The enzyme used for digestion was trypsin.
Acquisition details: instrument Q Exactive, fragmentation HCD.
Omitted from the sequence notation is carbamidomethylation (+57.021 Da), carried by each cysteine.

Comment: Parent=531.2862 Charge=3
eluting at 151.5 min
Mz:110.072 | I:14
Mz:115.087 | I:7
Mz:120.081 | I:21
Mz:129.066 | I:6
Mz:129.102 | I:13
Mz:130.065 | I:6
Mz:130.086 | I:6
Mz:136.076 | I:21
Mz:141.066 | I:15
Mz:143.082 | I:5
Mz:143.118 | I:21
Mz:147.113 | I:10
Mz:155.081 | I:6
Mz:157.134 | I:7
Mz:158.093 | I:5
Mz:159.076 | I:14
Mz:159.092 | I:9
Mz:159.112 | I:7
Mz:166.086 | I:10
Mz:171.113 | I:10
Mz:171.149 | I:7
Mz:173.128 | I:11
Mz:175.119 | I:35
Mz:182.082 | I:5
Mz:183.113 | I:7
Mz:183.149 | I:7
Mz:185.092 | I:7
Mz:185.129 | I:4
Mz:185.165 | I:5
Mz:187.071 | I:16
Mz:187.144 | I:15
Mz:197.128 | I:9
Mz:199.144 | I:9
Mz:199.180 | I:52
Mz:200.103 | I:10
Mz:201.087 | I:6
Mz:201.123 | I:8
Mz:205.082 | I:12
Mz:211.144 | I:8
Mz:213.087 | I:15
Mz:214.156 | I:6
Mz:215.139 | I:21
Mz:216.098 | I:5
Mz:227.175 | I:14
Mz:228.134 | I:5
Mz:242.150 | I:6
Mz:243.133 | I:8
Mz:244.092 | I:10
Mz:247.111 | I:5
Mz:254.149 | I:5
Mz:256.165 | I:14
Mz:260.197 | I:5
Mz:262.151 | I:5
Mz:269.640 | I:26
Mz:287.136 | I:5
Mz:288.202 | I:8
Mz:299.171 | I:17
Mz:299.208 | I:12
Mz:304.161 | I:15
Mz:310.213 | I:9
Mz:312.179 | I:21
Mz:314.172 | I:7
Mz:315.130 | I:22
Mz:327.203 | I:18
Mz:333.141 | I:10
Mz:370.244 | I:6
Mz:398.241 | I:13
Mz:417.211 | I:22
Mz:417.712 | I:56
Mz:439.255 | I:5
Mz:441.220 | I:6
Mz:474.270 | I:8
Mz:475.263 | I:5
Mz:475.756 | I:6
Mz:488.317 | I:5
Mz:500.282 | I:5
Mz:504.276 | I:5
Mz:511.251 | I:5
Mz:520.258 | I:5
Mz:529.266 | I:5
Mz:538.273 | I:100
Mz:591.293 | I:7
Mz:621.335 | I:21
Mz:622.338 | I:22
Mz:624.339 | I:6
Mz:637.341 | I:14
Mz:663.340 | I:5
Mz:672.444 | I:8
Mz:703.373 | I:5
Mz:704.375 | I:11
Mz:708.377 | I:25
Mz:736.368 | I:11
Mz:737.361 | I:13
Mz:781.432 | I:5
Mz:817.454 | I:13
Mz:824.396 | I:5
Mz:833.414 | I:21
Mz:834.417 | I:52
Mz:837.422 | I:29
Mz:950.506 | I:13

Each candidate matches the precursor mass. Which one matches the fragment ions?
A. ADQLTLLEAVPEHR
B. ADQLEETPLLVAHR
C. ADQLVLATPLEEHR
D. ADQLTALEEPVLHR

Choice A, ADQLTLLEAVPEHR. Matched b and y ion counts: 13 for A, 4 for B, 5 for C and 5 for D.

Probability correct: 0.99
Peak annotations:
* 110.07 = Imm-H
* 158.09 = y1-NH3
* 159.08 = a2
* 175.12 = y1
* 187.07 = b2
* 269.64 = y4++
* 287.14 = a3
* 312.18 = y2
* 314.17 = LEA internal
* 315.13 = b3
* 441.22 = y3
* 475.76 = y8++
* 511.25 = b5-H2O
* 520.26 = y4-H2O
* 529.27 = b5
* 538.27 = y4
* 624.34 = b6-H2O
* 637.34 = y5
* 708.38 = y6
* 837.42 = y7
* 950.51 = y8